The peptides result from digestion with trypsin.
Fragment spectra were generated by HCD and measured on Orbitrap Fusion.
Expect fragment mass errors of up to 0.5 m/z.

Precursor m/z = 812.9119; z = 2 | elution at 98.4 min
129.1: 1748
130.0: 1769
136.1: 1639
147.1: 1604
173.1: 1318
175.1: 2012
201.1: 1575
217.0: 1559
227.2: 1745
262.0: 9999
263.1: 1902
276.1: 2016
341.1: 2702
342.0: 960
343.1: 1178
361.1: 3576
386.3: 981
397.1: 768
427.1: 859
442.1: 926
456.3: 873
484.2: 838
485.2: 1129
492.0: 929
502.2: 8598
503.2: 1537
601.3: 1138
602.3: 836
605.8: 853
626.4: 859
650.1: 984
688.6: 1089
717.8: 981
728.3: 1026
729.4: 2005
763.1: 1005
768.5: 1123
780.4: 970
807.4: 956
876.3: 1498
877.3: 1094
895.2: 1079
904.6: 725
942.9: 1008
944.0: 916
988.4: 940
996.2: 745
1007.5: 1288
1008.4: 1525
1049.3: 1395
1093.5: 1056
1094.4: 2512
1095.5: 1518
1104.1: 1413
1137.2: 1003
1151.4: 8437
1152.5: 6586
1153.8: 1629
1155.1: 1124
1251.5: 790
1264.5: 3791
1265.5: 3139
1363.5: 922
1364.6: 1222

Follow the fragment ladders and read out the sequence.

The precursor at m/z 812.9119, charge 2+, has a neutral mass of 1623.809 Da.

y series, read from the C-terminus, starting from water plus a proton (19.018):
y1 175.1: +156.1 = R
y2 276.1: +101.0 = T
y4 502.2: +226.1 = a gap that fits E + P, or L/I + L/I (order open)
y5 601.3: +99.1 = V
y6 729.4: +128.1 = K/Q
y7 876.3: +146.9 = F
y8 1007.5: +131.2 = M
y9 1094.4: +86.9 = S
y10 1151.4: +57.0 = G
y11 1264.5: +113.1 = L/I
y12 1363.5: +99.0 = V
Subtract the last y ion from the whole peptide (MH+): 261.3 = a gap that fits F + N, or M(+15.99) + N (order open)

The b ions, taken from the N-terminus, build up from a proton (1.007):
b2 262.0: +261.0 = a gap that fits F + N, or M(+15.99) + N (order open)
b3 361.1: +99.1 = V

What the steps support is <gap 261.0>VLGSMF(K/Q)V<gap 226.1>TR; they leave the rest open. L stands for leucine or isoleucine, which have the same mass.

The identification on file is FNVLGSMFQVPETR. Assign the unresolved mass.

261.0 = FN (calculated 261.111)
226.1 = PE (calculated 226.095)
Calculated mass 1623.808 Da; observed 1623.809 Da.

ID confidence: 0.99
What each peak is:
175.1	y1
262.0	b2
276.1	y2
343.1	b3-H2O
361.1	b3
456.3	b4-H2O
484.2	y4-H2O
485.2	y4-NH3
502.2	y4
601.3	y5
729.4	y6
876.3	y7
1007.5	y8
1094.4	y9
1095.5	y9 13C
1151.4	y10
1152.5	y10 13C
1264.5	y11
1265.5	y11 13C
1363.5	y12